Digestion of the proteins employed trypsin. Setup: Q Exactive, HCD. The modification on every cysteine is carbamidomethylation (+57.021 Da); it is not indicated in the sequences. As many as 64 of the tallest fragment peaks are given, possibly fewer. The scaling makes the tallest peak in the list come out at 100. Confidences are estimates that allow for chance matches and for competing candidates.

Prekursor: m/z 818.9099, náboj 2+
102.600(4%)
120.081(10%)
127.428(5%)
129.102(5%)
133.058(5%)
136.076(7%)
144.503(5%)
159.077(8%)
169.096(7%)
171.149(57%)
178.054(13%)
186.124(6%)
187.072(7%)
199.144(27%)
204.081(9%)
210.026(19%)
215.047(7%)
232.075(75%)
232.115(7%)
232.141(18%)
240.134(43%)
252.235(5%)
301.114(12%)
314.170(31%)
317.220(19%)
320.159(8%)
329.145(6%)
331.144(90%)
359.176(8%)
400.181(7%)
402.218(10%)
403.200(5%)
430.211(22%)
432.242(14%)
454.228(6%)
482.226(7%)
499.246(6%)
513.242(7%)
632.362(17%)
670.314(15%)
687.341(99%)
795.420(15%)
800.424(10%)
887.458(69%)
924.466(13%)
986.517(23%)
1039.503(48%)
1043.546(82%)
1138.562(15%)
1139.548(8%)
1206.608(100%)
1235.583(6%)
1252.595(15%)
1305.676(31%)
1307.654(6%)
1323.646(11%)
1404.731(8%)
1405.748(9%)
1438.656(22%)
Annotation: 317.22 -> y_3 +GLK, 432.24 -> y_4 +D, 632.36 -> y_6 +TV, 795.42 -> y_7 +Y, 924.47 -> y_8 +E, 1039.50 -> y_9 +D, 1138.56 -> y_10 +V, 1252.60 -> y_11 +N, 1323.65 -> y_12 +A, 1438.66 -> y_13 +D, 199.14 -> b_2 +VV, 314.17 -> b_3 +D, 499.25 -> b_5 +AN, 129.10 -> y_1-18, 454.23 -> y_8-17^2, 1235.58 -> y_11-17, 482.23 -> b_5-17, 171.15 -> a_2, 301.11 -> DAN internal, 329.15 -> NVD internal, 400.18 -> VDAN internal, 136.08 -> immonium Y
Ranked matches:
1. VVDANVDEYTVDGLK, 99%
PTMs: none; Theoretical neutral mass: 1635.7992 Da; Explained intensity: 30%; Backbone bonds with an ion: 10 of 14; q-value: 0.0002; Stretches of unproven order: T10-V11, G13-K15